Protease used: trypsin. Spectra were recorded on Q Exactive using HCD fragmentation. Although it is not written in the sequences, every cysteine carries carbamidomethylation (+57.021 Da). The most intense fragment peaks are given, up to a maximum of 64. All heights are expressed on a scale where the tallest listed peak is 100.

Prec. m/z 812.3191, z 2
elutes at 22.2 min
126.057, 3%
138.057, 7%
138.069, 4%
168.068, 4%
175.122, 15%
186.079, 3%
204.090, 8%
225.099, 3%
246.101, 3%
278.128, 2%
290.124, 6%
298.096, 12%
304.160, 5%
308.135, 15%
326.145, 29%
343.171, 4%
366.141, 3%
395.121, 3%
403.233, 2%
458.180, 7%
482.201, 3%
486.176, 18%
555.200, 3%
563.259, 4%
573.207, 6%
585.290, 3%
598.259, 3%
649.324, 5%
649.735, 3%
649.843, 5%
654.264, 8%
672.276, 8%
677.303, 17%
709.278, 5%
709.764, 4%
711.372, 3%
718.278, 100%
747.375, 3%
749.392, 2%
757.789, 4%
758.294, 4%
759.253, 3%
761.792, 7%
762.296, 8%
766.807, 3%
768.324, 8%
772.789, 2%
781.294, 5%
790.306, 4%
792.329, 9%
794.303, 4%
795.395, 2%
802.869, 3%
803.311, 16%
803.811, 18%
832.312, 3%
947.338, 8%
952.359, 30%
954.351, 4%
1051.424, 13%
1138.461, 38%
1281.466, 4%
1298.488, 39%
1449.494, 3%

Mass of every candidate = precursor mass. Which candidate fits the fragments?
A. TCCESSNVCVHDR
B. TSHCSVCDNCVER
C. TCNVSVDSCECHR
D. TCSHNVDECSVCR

Option B: TSHCSVCDNCVER.

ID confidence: near certain
Peak labels:
  718.278 y11²⁺
  1298.488 y10
  1138.461 y9
  952.359 y7
  326.145 b3
  486.176 b4
  803.811 prec-NH3²⁺
  677.303 y5
  803.311 prec-H2O²⁺
  308.135 b3-H2O
  1051.424 y8
  298.096 int(HC)
  792.329 y6
  654.264 b6-H2O
  672.276 b6
  947.338 b8
  762.296 y12²⁺+i
  761.792 y12²⁺
  458.180 a4
  573.207 b5
  304.160 y2
  709.278 y11-H2O²⁺
  563.259 y4
  709.764 y11-NH3²⁺
  1281.466 y10-NH3
  225.099 int(SH)
  832.312 b7
  555.200 b5-H2O
  403.233 y3